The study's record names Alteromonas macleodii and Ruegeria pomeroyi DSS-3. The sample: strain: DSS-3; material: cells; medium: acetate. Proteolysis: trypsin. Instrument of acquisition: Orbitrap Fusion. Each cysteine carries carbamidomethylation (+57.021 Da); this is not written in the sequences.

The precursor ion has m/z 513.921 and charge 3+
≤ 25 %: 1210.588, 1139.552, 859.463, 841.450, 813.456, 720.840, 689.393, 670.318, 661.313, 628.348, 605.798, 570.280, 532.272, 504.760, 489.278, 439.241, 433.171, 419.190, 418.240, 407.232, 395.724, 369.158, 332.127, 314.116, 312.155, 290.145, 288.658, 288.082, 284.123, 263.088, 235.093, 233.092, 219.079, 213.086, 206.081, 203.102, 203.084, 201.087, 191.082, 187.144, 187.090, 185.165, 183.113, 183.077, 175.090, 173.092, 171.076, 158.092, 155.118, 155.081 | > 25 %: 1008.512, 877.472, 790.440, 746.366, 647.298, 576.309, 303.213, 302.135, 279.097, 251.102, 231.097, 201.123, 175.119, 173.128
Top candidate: VTEAMMSTISADKR
Conf.: near certain
PTMs: none; Formula: C62H110N18O23S2; Calculated mass: 1538.7433 Da; Explained intensity: 67%; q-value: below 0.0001; Protein match: DNA-directed RNA polymerase subunit beta' (rpoC, Q5LMQ6); Position in protein: 694-707; Observed mass: 1538.741 Da
Ion assignments: 175.12 [y1], 303.21 [y2], 418.24 [y3], 489.28 [y4], 576.31 [y5], 288.66 [y5++], 689.39 [y6], 790.44 [y7], 395.72 [y7++], 877.47 [y8], 439.24 [y8++], 1008.51 [y9], 504.76 [y9++], 1139.55 [y10], 570.28 [y10++], 1210.59 [y11], 605.80 [y11++], 670.32 [y12++], 720.84 [y13++], 201.12 [b2], 158.09 [y1-NH3], 859.46 [y8-H2O], 661.31 [y12-H2O++], 183.11 [b2-H2O], 312.16 [b3-H2O], 173.13 [a2], 173.09 [internal-EA-CO], 175.09 [internal-AM-CO], 183.08 [internal-EA-H2O], 201.09 [internal-EA], 203.08 [internal-AM], 203.10 [internal-TE-CO], 213.09 [internal-TE-H2O], 219.08 [internal-MS], 231.10 [internal-TE], 235.09 [internal-MM-CO], 263.09 [internal-MM], 284.12 [internal-TEA-H2O], 302.14 [internal-TEA], 314.12 [internal-EAM-H2O], 332.13 [internal-EAM], 433.17 [internal-TEAM]
Likely co-fragmented peptide: DYVDIEDR, 2+, precursor 512.73. Ions: 279.10 [b2], 290.15 [y2], 419.19 [y3], 532.27 [y4], 647.30 [y5], 746.37 [y6]